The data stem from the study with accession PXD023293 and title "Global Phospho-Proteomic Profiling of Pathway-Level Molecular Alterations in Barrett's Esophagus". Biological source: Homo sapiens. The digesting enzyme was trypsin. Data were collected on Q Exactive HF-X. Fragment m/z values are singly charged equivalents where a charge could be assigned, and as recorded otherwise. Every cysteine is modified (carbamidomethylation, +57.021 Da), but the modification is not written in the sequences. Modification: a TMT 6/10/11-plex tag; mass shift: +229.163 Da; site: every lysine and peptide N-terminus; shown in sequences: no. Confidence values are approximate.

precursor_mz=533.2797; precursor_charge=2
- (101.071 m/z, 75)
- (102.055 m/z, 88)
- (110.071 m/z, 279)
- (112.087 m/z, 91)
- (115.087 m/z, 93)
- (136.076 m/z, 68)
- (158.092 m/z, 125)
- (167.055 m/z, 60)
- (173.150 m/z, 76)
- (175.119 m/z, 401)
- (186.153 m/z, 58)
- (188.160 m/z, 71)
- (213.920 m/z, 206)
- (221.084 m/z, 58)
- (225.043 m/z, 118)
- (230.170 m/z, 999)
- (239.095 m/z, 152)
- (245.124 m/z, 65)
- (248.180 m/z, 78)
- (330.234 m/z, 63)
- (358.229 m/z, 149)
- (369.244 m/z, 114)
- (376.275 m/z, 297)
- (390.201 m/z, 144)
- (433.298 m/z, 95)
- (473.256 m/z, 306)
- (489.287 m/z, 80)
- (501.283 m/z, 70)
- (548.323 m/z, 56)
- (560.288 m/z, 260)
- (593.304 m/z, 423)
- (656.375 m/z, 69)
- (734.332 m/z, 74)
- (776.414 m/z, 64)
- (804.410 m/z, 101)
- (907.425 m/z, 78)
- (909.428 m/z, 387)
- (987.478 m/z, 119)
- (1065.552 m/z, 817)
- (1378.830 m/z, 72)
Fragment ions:
175.119 y(1)
593.304 y(5)
358.229 b(1)
473.256 b(2)
560.288 b(3)
804.410 b(5)
158.092 y(1)-17
245.124 y(2)-17
330.234 a(1)
776.414 a(5)
1065.552 precursor
101.071 imm. Q
112.087 imm. R-17
230.170 whole tag
Rank 1: QDSPFSR
Confidence in the match: fairly high
PTMs: only the fixed ones
Matched intensity: 56%
Bond coverage: 5 of 6
Observed mass: 1064.545 Da
Order not shown by the fragments: P4-F5